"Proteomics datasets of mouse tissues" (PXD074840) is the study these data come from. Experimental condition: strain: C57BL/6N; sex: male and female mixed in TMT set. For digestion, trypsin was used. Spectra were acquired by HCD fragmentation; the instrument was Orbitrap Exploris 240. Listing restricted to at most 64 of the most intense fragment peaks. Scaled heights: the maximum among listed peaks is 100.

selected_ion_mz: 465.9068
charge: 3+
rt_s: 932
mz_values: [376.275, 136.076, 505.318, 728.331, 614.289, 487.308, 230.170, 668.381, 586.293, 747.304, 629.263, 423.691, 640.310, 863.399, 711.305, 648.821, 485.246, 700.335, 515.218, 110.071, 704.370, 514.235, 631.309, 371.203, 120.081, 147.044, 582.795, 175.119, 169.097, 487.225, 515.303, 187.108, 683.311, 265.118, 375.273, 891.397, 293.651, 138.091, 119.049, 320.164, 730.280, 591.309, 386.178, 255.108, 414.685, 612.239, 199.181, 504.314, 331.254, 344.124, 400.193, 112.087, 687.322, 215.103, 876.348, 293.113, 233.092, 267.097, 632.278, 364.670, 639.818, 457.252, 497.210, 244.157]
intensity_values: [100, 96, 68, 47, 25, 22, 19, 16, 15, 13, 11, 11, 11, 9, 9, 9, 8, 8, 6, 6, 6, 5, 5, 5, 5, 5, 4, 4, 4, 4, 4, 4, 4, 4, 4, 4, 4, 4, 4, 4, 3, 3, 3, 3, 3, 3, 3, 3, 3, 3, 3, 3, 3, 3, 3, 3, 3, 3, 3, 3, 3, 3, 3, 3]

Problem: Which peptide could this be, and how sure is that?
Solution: VDRNENYEK[+229.1629] (confidence 0.99)

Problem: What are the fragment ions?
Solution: 376.28 [y1+], 505.32 [y2+], 668.38 [y3+], 591.31 [y7++], 648.82 [y8++], 215.10 [b2+], 371.20 [b3+], 485.25 [b4+], 614.29 [b5+], 728.33 [b6+], 364.67 [b6++], 891.40 [b7+], 487.31 [y2-H2O+], 244.16 [y2-H2O++], 582.80 [y7-NH3++], 639.82 [y8-H2O++], 640.31 [y8-NH3++], 711.31 [b6-NH3+], 187.11 [a2+], 457.25 [a4+], 586.29 [a5+], 700.34 [a6+], 863.40 [a7+], 265.12 [internal YE-CO], 293.11 [internal YE], 386.18 [internal DRN], 400.19 [internal RNE], 514.24 [internal RNEN], 515.22 [internal DRNE], 112.09 [imm R-NH3], 136.08 [imm Y], 230.17 [cleaved tag]

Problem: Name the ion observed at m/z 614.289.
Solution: The peak at m/z 614.289 belongs to b5+, i.e. the first 5 residues (VDRNE), charge 1+.

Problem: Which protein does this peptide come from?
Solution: Fatty acid-binding protein, intestinal (Fabp2, P55050), residues 9 to 17.

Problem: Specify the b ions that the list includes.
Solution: b2, b3, b4, b5, b6 and b7.

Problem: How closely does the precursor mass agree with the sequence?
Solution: The computed m/z is 465.9070; the error is therefore -0.5 ppm.